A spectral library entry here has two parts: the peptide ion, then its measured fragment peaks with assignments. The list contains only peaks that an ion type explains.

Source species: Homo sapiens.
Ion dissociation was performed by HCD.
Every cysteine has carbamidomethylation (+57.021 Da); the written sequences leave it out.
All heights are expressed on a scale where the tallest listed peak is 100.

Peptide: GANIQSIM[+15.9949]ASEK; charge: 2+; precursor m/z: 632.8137
129.066	9	b2
147.113	10	y1
200.139	22	int. NI-CO
228.135	7	int. NI
243.109	100	b3
276.153	6	y2
328.198	73	a4
356.194	46	b4
363.190	8	y3
434.226	10	y4
467.228	20	b5-NH3
517.259	8	y5-CH4SO
581.262	33	y5
694.345	27	y6
717.376	11	y7-CH4SO
781.373	88	y7
845.439	21	y8-CH4SO
892.408	44	y8-NH3
909.432	80	y8
1022.516	17	y9
Confidence: 99%

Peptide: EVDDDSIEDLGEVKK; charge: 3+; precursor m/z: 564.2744
129.102	55	y1-H2O
130.087	17	y1-NH3
147.113	31	y1
185.056	26	int. DS-H2O
201.123	73	a2
203.067	24	int. DS
211.108	41	b2-H2O
228.170	12	int. VK
229.118	11	b2
231.061	39	int. DD
275.207	20	y2
326.134	14	b3-H2O
337.216	10	y6^2+
346.088	24	int. DDD
374.275	19	y3
433.119	27	int. DDDS
459.252	10	y8^2+
515.792	22	y9^2+
559.311	28	y10^2+
560.340	46	y5
616.823	30	y11^2+
673.425	38	y6
674.339	25	y12^2+
722.846	26	y13-H2O^2+
731.848	78	y13^2+
788.449	52	y7
917.493	100	y8
1030.573	18	y9
Confidence: 99%

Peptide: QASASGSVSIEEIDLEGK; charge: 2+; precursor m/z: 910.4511
129.103	33	y1-H2O
147.113	20	y1
172.108	25	a2
183.113	20	int. SI-H2O
200.103	36	b2
201.123	50	int. SI
204.134	49	y2
229.118	27	int. ID
269.125	21	b3-H2O
270.108	24	b3-NH3
287.135	22	b3
333.177	23	y3
340.160	12	b4-H2O
341.147	21	b4-NH3
428.178	31	b5-NH3
446.259	24	y4
561.285	42	y5
670.314	11	b8-H2O
674.370	11	y6
803.415	21	y7
901.446	75	precursor-H2O^2+
932.452	40	y8
1045.549	17	y9
1132.573	100	y10
1231.636	41	y11
1318.672	20	y12
1375.701	38	y13
1462.744	52	y14
1533.790	12	y15
1620.807	22	y16
Confidence: 99%

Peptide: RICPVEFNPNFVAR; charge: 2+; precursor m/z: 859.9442
112.087	7	imm(R-NH3)
120.081	16	imm(F)
157.108	11	y1-H2O
158.092	6	y1-NH3
169.134	5	int. PV-CO
175.119	51	y1
197.128	5	int. PV
212.103	15	int. NP
229.129	9	y2-NH3
246.156	5	y2
253.166	7	b2-NH3
270.192	5	b2
359.171	10	int. FNP
402.228	5	a3
413.198	8	b3-NH3
430.222	13	b3
508.752	6	b8^2+
626.345	6	b5
686.362	7	y6-NH3
687.834	8	b11^2+
703.389	16	y6
738.359	6	b6-NH3
755.386	27	b6
800.404	6	y7-NH3
817.431	7	y7
850.939	6	precursor-H2O^2+
851.430	100	precursor-NH3^2+
902.454	10	b7
964.498	18	y8
988.503	7	a8
999.473	8	b8-NH3
1016.498	38	b8
1093.542	11	y9
1192.610	5	y10
1227.588	13	b10
1289.664	32	y11
1346.665	5	a11
1374.662	5	b11
1449.697	17	y12
1516.773	11	a13
1544.764	8	b13
1562.780	13	y13
Confidence: 99%